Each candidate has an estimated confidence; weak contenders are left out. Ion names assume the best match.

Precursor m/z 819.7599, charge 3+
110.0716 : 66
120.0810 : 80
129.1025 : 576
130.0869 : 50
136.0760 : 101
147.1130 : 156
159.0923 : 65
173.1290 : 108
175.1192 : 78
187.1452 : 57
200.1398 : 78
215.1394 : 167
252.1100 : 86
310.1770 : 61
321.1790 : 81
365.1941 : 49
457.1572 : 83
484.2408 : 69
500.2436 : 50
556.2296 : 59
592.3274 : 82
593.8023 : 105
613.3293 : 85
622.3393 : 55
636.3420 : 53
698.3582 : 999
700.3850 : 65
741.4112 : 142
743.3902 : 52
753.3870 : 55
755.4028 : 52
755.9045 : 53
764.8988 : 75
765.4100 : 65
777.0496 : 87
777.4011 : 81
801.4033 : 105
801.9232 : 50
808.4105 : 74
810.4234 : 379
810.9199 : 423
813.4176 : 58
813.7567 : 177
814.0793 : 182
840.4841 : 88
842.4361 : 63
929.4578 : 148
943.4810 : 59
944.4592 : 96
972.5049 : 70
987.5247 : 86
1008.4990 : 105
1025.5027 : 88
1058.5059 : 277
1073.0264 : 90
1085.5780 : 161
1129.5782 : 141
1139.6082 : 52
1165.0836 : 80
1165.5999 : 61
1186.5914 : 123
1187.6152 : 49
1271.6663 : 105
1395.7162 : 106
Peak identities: 129.1025 y1-H2O; 1058.5059 y10; 814.0793 precursor-NH3(3+); 813.7567 precursor-H2O(3+); 1085.5780 b10; 147.1130 y1; 929.4578 y9; 1129.5782 y20(2+); 1186.5914 y11; 1271.6663 b11; 1008.4990 y18(2+); 593.8023 y11(2+); 136.0760 Imm-Y; 944.4592 y17(2+); 1073.0264 y19(2+); 987.5247 b18(2+); 321.1790 y3; 1165.0836 y21(2+); 200.1398 b2; 764.8988 b13(2+); 808.4105 b14(2+); 972.5049 b9; 484.2408 y4; 700.3850 b12(2+); 159.0923 Imm-W; 842.4361 y8; 755.9045 b13-H2O(2+); 636.3420 b11(2+); 743.3902 y13(2+); 130.0869 y1-NH3
Ranked matches:
- KALEKDASELWKESTSGIYSSK, 0.99
Precursor mass error: +5.8 ppm | Protein: tRNA (pseudouridine(54)-N(1))-methyltransferase (trmY, Q6LYR4) | Location: 89-110 | Order not fixed by the main ion series: D6-E9, T15-I18
Likely also present: EIPDEDVVKIMGHR, 2+, precursor 819.42. Ions: 175.1192 y1; 500.2436 y4; 613.3293 y5; 840.4841 y7; 1395.7162 y12

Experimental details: Species listed for the study: Nitratidesulfovibrio vulgaris str. Hildenborough and Methanococcus maripaludis S2. Experimental condition: treatment: monoculture; material: whole cells; medium: CCMA medium, anaerobic, 37 °C; time: stationary phase. Cleaved with trypsin. Peptides were fragmented with HCD and the spectra were recorded on Orbitrap Exploris 480.